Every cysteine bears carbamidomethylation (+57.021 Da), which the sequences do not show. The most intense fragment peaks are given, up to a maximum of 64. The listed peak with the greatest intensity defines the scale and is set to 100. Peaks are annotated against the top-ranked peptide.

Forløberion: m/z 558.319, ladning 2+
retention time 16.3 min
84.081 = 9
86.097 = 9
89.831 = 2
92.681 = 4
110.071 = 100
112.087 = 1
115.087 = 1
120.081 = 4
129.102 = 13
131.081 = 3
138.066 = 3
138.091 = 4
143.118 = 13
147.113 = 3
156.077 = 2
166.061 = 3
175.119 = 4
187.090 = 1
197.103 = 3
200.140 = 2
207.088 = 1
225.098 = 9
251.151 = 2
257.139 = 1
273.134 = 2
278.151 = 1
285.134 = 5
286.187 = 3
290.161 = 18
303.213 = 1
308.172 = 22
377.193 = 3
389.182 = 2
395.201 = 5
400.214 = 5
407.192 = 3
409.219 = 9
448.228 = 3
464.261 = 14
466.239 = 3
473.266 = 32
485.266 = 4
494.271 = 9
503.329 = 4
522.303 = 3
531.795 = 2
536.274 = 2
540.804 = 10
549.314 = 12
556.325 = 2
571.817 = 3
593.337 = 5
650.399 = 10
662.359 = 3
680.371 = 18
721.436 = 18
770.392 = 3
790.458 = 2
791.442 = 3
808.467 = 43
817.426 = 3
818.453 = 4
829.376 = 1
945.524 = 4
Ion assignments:
Imm-K-17: 84.081
Imm-L/I: 86.097
Imm-H: 110.071
Imm-R-17: 112.087
Imm-F: 120.081
y1-18: 129.102
a2: 143.118
y1: 147.113
HS-28 internal: 197.103
HS-18 internal: 207.088
HS internal: 225.098
LH internal: 251.151
y2-17: 286.187
b3-18: 290.161
y2: 303.213
b3: 308.172
b4-18: 377.193
b4: 395.201
SAFT internal: 407.192
LHSA internal: 409.219
b5-18: 448.228
y8-18^2+: 464.261
b5: 466.239
y8^2+: 473.266
b9^2+: 485.266
y4: 503.329
p-18^2+: 549.314
y5: 650.399
y6: 721.436
y7-18: 790.458
y7-17: 791.442
y7: 808.467
y8: 945.524
What it could be: {"GLHSAFTVRK": "99%"}
Modified residues: none
Explained intensity: 77%

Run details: Conditions of this sample: method: data-dependent acquisition. Protease: trypsin. For these spectra the fragmentation method was HCD.